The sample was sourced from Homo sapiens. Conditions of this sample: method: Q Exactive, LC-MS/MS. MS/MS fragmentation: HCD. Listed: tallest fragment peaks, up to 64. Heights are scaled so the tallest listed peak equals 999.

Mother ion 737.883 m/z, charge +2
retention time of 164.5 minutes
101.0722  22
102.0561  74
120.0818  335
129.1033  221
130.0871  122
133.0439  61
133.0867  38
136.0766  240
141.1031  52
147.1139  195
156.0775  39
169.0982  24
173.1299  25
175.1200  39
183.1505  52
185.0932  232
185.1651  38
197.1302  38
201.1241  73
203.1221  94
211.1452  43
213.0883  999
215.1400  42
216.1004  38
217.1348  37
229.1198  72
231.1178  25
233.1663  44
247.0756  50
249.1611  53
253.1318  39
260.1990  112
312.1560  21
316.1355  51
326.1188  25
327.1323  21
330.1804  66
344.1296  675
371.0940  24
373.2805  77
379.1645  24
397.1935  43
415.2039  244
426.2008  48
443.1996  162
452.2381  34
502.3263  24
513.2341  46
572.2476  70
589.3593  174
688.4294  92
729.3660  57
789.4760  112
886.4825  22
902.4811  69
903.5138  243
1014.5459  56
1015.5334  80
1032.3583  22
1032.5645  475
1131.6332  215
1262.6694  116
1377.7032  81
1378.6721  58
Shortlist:
  PDMVQ[Deamidated]NTVSELIK, probability 0.99
Mods: deamidation on Q5 | Share of listed intensity explained: 76% | Cleavages seen: 12 of 12 | Organism: Homo sapiens | Neutral mass: 1473.751 Da | Residues whose order the peaks leave open: none
Peak assignments:
101.0722  22 (unassigned)
102.0561  74 (immonium E)
120.0818  335 (unassigned)
129.1033  221 (y1-H2O)
130.0871  122 (y1-NH3)
133.0439  61 (unassigned)
133.0867  38 (unassigned)
136.0766  240 (unassigned)
141.1031  52 (unassigned)
147.1139  195 (y1)
156.0775  39 (unassigned)
169.0982  24 (unassigned)
173.1299  25 (int. TV-CO)
175.1200  39 (unassigned)
183.1505  52 (unassigned)
185.0932  232 (a2)
185.1651  38 (unassigned)
197.1302  38 (unassigned)
201.1241  73 (int. TV)
203.1221  94 (int. MV-CO)
211.1452  43 (unassigned)
213.0883  999 (b2)
215.1400  42 (unassigned)
216.1004  38 (int. NT)
217.1348  37 (unassigned)
229.1198  72 (int. VQ[Deamidated])
231.1178  25 (int. MV)
233.1663  44 (unassigned)
247.0756  50 (int. DM)
249.1611  53 (unassigned)
253.1318  39 (unassigned)
260.1990  112 (y2)
312.1560  21 (unassigned)
316.1355  51 (a3)
326.1188  25 (b3-H2O)
327.1323  21 (unassigned)
330.1804  66 (unassigned)
344.1296  675 (b3)
371.0940  24 (unassigned)
373.2805  77 (y3)
379.1645  24 (unassigned)
397.1935  43 (unassigned)
415.2039  244 (a4)
426.2008  48 (unassigned)
443.1996  162 (b4)
452.2381  34 (unassigned)
502.3263  24 (y4)
513.2341  46 (unassigned)
572.2476  70 (b5)
589.3593  174 (y5)
688.4294  92 (y6)
729.3660  57 (precursor-NH3²⁺)
789.4760  112 (y7)
886.4825  22 (unassigned)
902.4811  69 (unassigned)
903.5138  243 (y8)
1014.5459  56 (y9-H2O)
1015.5334  80 (y9-NH3)
1032.3583  22 (unassigned)
1032.5645  475 (y9)
1131.6332  215 (y10)
1262.6694  116 (y11)
1377.7032  81 (y12)
1378.6721  58 (unassigned)